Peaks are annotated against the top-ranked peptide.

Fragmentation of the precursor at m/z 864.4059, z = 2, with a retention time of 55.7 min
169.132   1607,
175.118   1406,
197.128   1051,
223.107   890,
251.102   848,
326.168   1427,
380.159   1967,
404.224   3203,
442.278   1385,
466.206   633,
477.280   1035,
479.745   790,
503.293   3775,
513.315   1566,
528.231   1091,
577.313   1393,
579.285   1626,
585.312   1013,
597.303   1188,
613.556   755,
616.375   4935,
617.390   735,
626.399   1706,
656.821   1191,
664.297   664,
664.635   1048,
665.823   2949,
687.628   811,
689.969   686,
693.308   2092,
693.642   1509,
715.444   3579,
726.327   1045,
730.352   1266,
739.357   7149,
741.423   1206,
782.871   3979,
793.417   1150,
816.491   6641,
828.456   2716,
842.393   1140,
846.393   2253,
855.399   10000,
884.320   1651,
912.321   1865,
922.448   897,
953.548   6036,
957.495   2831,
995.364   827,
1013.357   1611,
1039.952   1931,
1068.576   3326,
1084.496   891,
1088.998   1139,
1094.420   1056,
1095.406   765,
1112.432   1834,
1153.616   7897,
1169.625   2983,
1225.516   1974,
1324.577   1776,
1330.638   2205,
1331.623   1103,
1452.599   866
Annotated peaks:
m/z 175.118: y(1)
m/z 404.224: y(3)
m/z 503.293: y(4)
m/z 616.375: y(5)
m/z 715.444: y(6)
m/z 816.491: y(7)
m/z 953.548: y(8)
m/z 477.280: y(8)(2+)
m/z 1068.576: y(9)
m/z 1169.625: y(10)
m/z 585.312: y(10)(2+)
m/z 1330.638: y(11)
m/z 665.823: y(11)(2+)
m/z 739.357: y(12)(2+)
m/z 782.871: y(13)(2+)
m/z 251.102: b(2)
m/z 912.321: b(7)
m/z 1013.357: b(8)
m/z 1112.432: b(9)
m/z 1225.516: b(10)
m/z 1324.577: b(11)
m/z 656.821: y(11)-H2O(2+)
m/z 730.352: y(12)-H2O(2+)
m/z 380.159: b(3)-H2O
m/z 1094.420: b(9)-H2O
m/z 223.107: a(2)
m/z 884.320: a(7)
m/z 855.399: p-H2O(2+)
Candidate sequences:
1. YSFC[Carboxymethyl]TDHTVLVQTR | confident
Chemical formula: C75H114N20O25S
Calculated mass: 1726.7985 Da
Protein: Fibronectin (FN1, P02751)
Location: 398-411
Organism: Homo sapiens

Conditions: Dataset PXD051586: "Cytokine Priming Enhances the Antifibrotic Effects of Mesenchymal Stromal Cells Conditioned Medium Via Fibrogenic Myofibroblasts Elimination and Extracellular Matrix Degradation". Sample species: Homo sapiens. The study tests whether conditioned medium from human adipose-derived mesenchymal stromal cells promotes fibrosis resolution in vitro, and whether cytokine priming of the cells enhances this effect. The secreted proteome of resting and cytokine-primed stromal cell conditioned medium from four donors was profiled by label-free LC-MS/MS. The enzyme used for digestion was trypsin. Data acquired on Orbitrap Fusion.